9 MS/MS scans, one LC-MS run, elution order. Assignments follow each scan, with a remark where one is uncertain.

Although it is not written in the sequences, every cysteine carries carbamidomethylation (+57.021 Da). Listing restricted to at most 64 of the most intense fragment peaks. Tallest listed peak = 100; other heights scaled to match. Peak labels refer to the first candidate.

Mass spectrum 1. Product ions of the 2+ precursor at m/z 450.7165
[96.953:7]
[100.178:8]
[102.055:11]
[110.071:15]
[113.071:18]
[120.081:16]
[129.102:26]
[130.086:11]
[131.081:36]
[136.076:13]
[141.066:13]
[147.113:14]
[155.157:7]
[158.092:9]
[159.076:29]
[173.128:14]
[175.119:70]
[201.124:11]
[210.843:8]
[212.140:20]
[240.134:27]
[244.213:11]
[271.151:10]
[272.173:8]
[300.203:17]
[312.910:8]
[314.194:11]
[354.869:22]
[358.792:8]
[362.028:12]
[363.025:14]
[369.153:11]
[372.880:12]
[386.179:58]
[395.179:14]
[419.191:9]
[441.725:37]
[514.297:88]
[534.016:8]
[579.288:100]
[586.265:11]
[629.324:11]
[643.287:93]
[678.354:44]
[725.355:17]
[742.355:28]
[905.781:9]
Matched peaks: y1 (175.119) | y4 (586.265) | y5 (643.287) | y6 (742.355) | b2 (159.076) | y1-NH3 (158.092) | y5-CH4SO (579.288) | y6-CH4SO (678.354) | b2-H2O (141.066) | b3-H2O (240.134) | a2 (131.081) | imm. Y (136.076)
Best match: GTVGM[Oxidation]TYR [fairly high]
Mods: oxidation on M5 | Calculated monoisotopic mass: 899.4171 Da | Error: +1.5 ppm | Protein match: DNA-directed RNA polymerase subunit beta (EHI_022940, C4LUK7) | Position in protein: 938-945 | Order not shown by the fragments: G1-T2, M5-Y7

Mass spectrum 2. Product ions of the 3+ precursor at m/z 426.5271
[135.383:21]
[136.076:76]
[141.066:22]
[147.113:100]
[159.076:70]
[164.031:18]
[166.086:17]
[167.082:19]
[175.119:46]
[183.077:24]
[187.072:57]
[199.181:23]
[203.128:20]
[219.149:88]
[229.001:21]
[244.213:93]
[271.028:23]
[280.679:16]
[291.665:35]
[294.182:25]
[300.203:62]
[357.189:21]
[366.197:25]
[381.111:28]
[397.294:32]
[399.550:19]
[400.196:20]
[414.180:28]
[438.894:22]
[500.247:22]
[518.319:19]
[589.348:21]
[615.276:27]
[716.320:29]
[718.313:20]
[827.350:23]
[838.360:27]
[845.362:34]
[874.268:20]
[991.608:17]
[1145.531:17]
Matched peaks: y1 (147.113) | y4 (500.247) | y5 (615.276) | y6 (716.320) | y7 (845.362) | y7-H2O (827.350) | y7-H2O++ (414.180) | a2 (219.149)
Best match: FVGEETDDTHK [fairly high]
Mods: none | Calculated monoisotopic mass: 1276.5572 Da | Error: +1.8 ppm | Protein match: Inositol-1-monophosphatase (EHI_175410, C4M3A8) | Position in protein: 96-106 | Order not shown by the fragments: F1-E4, D8-H10

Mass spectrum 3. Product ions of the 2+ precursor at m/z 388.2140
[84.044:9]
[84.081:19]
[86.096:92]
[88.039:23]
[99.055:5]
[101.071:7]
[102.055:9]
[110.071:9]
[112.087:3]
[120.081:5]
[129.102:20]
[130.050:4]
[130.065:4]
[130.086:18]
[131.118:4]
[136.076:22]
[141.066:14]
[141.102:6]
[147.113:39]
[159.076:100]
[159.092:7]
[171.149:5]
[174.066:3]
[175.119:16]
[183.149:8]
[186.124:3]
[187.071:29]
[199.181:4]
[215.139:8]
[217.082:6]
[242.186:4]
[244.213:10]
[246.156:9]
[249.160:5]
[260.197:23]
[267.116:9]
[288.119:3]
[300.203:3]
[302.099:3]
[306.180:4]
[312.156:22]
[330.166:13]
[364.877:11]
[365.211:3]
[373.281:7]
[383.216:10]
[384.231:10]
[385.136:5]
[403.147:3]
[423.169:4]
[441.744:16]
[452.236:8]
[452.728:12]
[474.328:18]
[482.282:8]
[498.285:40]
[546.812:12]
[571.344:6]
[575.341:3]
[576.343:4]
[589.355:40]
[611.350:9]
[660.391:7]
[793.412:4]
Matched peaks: y1 (147.113) | y2 (260.197) | y3 (373.281) | y5 (589.355) | y6 (660.391) | b2 (187.071) | b4 (403.147) | y1-H2O (129.102) | y1-NH3 (130.086) | y2-H2O (242.186) | y5-H2O (571.344) | b4-H2O (385.136) | a1 (88.039) | a2 (159.076) | int(SE) (217.082) | int(ASE) (288.119) | int(SEL-H2O) (312.156) | int(SEL) (330.166) | imm. E-H2O (84.044) | imm. K-NH3 (84.081) | imm. L/I (86.096) | imm. E (102.055)
Best match: DASELIK [medium]

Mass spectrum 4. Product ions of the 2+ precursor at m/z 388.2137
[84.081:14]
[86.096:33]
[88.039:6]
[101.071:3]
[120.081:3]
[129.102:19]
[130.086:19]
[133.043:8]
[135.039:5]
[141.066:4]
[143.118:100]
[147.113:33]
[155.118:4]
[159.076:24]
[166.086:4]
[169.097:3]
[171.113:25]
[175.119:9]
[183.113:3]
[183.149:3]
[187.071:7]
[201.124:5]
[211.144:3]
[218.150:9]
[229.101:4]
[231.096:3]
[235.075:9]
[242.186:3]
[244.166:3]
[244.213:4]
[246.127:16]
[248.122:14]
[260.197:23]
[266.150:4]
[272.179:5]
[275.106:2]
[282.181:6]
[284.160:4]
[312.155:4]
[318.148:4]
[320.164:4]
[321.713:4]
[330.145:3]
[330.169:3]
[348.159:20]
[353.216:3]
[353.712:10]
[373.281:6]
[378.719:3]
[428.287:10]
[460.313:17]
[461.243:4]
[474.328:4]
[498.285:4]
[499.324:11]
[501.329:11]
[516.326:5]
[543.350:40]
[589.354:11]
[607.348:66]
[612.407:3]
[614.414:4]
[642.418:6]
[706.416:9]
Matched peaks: y1 (147.113) | y2 (260.197) | y3 (373.281) | y5 (589.354) | b2 (187.071) | y1-H2O (129.102) | y1-NH3 (130.086) | y2-H2O (242.186) | a1 (88.039) | a2 (159.076) | imm. K-NH3 (84.081) | imm. L/I (86.096)
Best match: DASELIK [low]

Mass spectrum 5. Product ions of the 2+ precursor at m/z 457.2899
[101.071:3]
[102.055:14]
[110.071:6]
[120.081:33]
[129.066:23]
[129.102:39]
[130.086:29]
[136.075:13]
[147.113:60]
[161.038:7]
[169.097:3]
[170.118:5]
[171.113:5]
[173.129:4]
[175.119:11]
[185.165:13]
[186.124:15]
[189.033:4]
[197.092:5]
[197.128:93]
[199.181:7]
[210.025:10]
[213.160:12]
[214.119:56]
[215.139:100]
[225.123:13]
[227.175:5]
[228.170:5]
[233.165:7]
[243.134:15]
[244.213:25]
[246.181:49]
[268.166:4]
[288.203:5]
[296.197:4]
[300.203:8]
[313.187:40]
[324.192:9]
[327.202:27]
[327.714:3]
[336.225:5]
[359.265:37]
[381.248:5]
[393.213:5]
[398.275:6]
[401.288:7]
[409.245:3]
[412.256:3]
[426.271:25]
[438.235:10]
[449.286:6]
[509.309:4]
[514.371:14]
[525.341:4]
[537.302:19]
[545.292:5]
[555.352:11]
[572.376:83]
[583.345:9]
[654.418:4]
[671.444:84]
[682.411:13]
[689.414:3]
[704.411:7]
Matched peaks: y1 (147.113) | y2 (246.181) | y3 (359.265) | y5 (572.376) | y6 (671.444) | y6++ (336.225) | b2 (243.134) | y1-H2O (129.102) | y1-NH3 (130.086) | y2-H2O (228.170) | y5-NH3 (555.352) | y6-NH3 (654.418) | y6-NH3++ (327.714) | b2-H2O (225.123) | b3-H2O (324.192) | b4-H2O (438.235) | b5-H2O (537.302) | a1 (102.055) | a2 (215.139) | int(IV-CO) (185.165) | int(VN-CO) (186.124) | int(IV) (213.160) | int(VN) (214.119) | int(VNV) (313.187) | int(IVN) (327.202) | int(IVNV) (426.271)
Best match: EIVNVIVK [fairly high]
Mods: none | Calculated monoisotopic mass: 912.5644 Da | Error: +0.9 ppm | Protein match: Uncharacterized protein (EHI_068510, C4LU42) | Position in protein: 626-633 | Order not shown by the fragments: E1-I2, N4-V5

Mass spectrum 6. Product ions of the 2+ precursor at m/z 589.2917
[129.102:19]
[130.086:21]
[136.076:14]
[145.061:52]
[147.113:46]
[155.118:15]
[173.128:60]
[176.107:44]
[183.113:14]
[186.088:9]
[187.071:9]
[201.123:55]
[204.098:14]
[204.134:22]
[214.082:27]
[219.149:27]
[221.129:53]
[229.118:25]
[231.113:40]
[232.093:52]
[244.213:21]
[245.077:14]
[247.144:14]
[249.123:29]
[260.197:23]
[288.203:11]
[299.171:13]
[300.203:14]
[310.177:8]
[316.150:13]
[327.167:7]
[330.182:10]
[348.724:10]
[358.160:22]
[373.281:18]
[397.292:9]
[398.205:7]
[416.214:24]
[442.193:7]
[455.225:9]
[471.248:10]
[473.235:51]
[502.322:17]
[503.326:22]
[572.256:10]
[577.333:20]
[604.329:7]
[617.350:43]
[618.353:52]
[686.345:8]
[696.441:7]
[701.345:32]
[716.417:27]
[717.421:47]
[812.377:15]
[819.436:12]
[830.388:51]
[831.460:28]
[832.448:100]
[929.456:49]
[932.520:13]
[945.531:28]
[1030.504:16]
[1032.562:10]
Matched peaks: y1 (147.113) | y2 (310.177) | y3 (473.235) | y5 (701.345) | y1-H2O (129.102) | y1-NH3 (130.086) | y3-H2O (455.225) | imm. Y (136.076)
Best match: EISFIDYYK [medium]

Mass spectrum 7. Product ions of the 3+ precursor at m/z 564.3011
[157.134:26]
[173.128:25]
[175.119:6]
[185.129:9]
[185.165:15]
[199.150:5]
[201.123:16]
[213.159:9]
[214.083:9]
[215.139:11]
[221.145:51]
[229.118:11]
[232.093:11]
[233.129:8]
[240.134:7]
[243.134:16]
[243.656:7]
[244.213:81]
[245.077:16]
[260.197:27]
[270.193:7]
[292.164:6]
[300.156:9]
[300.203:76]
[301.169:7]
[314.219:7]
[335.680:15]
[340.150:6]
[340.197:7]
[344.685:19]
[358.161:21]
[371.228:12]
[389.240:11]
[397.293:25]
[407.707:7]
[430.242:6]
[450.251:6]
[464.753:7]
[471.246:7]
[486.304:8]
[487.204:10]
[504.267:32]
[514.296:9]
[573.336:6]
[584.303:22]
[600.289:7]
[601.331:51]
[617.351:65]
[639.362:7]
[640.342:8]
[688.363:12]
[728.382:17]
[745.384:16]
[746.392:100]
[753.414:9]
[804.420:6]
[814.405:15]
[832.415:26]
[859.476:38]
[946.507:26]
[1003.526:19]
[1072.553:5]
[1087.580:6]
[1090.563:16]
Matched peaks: y2 (260.197) | y3 (389.240) | y4 (504.267) | y5 (617.351) | b2 (185.129) | y3-H2O (371.228) | a2 (157.134)
Best match: AIFVDTEPTVIDEIK picked at isotope +1 [very low]; else LTWISSASETQRVGR [very low]
The evidence is split between these peptides.

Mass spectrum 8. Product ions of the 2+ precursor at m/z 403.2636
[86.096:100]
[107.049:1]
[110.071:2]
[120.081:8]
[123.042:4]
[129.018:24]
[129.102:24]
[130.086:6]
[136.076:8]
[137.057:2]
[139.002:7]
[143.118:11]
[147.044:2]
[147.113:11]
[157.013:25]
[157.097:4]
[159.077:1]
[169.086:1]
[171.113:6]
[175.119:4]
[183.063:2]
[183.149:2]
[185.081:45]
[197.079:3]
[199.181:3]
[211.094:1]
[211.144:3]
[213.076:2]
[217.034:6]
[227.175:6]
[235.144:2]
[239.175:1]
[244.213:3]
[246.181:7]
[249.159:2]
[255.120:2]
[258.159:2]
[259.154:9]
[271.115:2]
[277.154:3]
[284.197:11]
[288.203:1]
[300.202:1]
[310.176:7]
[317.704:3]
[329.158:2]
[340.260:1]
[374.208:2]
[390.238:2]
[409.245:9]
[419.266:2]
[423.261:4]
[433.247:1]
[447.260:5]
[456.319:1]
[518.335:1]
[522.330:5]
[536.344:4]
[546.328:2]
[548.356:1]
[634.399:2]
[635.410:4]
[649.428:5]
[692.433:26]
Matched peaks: y1 (147.113) | y2 (246.181) | y3 (409.245) | y4 (522.330) | y5 (635.410) | y6 (692.433) | b2 (171.113) | b3 (284.197) | y1-H2O (129.102) | y1-NH3 (130.086) | a2 (143.118) | int(LI-CO) (199.181) | int(LI) (227.175) | int(IY-CO) (249.159) | int(IY) (277.154) | int(LIY) (390.238) | int(GLIY) (447.260) | imm. L/I (86.096) | imm. Y (136.076)
Best match: IGLIYVK [fairly high]
Mods: none | Calculated monoisotopic mass: 804.5109 Da | Error: +2.1 ppm | Order not shown by the fragments: none

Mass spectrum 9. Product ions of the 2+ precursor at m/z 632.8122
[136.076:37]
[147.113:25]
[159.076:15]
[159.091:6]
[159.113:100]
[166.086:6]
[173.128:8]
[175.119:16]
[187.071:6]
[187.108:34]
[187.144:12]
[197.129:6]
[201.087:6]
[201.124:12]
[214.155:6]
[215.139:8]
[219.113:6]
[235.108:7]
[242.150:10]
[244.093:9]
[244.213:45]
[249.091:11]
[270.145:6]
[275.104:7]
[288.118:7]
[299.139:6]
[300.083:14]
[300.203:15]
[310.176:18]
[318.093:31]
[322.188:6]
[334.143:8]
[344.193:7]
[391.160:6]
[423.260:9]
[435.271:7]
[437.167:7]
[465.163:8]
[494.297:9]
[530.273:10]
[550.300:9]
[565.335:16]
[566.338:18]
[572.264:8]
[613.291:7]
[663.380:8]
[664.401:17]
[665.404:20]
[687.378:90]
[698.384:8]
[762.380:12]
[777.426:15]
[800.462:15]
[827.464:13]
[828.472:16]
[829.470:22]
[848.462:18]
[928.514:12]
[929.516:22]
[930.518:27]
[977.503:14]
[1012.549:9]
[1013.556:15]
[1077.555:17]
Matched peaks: y1 (175.119) | y2 (322.188) | y3 (435.271) | y4 (550.300) | y5 (663.380) | y6 (777.426) | y7 (848.462) | y8 (977.503) | b2 (159.076) | b3 (288.118)
Best match: TGEEANLDIFR [fairly high]
Mods: none | Calculated monoisotopic mass: 1263.6095 Da | Error: +0.3 ppm | Protein match: Nuclear pore protein, putative (EHI_183510, C4M730) | Position in protein: 1574-1584 | Order not shown by the fragments: T1-G2
Likely co-fragmented peptide: SVM[Oxidation]TYVAALYK [z=2] - y1 (147.113) | b2 (187.108) | y2 (310.176) | b3 (334.143) | y3 (423.260) | y4 (494.297) | y5 (565.335) | y6 (664.401) | y7 (827.464) | y8 (928.514)

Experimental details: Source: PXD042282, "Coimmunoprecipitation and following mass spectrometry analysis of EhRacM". Species sampled: Entamoeba histolytica HM-1:IMSS. Sample details: strain: HM-1:IMSS; material: trophozoites; genotype: HA-EhRacM overexpression; treatment: DSP crosslinking; medium: BIS medium; extract: anti-HA co-immunoprecipitation eluate. Proteolysis was carried out with trypsin. For these measurements the instrument was Orbitrap Fusion Lumos.